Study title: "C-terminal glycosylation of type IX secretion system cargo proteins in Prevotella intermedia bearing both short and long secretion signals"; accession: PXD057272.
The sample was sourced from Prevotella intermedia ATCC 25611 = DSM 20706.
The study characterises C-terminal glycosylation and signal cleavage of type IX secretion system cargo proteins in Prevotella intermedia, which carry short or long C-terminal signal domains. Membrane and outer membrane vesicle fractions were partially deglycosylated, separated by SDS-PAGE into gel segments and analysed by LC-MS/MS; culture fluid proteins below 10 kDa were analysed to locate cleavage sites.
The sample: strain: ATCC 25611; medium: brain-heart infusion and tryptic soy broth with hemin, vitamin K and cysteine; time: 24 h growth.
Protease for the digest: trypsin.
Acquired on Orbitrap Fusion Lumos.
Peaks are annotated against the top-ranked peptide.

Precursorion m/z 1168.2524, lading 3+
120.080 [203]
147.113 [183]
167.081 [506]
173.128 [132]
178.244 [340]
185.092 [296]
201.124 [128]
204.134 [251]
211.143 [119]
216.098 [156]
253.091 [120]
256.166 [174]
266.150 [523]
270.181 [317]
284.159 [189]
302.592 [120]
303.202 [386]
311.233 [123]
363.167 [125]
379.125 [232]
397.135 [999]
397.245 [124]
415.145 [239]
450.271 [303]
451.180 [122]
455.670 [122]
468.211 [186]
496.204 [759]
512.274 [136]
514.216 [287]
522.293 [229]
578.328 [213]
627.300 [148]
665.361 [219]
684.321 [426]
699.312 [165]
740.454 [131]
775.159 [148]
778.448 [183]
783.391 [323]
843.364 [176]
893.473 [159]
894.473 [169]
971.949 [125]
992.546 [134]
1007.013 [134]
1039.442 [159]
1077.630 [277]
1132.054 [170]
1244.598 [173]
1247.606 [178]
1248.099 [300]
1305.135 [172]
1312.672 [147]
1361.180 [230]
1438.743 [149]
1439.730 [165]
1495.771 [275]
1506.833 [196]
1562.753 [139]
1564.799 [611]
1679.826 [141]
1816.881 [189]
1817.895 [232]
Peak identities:
147.113,y1 +K
204.134,y2 +G
303.202,y3 +V
450.271,y4 +F
578.328,y5 +Q
665.361,y6 +S
778.448,y7 +L
893.473,y8 +D
992.546,y9 +V
1564.799,y14
1679.826,y15 +D
1816.881,y16 +H
1132.054,y20++
1247.606,y23++ +SGS
415.145,b4
514.216,b5 +V
627.300,b6 +I
684.321,b7 +G
783.391,b8 +V
397.135,b4-H2O
496.204,b5-H2O
167.081,PS-H2O internal
173.128,LS-CO internal
185.092,PS internal
201.124,LS internal
216.098,SQ internal
253.091,HD internal
266.150,PSV-H2O internal
270.181,VIG internal
284.159,PSV internal
363.167,SQF internal
397.245,PSVI internal
699.312,PYSVHD internal
120.080,immonium F
894.473,y8 isotope
1248.099,y23++ isotope
1817.895,y16 isotope
Sequence: DDPSVIGVILSGSPYSVHDPEAFQVDLSQFVGK
Estimated confidence: 0.99
Other contenders: n/a
Modified residues: none | Formula: C158H240N38O52 | Calculated mass: 3501.7304 Da | Precursor mass error: +1.4 ppm | Matched intensity: 68% | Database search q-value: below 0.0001 | From protein: GMP synthase [glutamine-hydrolyzing] (guaA, A0A2D3LLC2) | Location: 39-71 | Taxon: Prevotella intermedia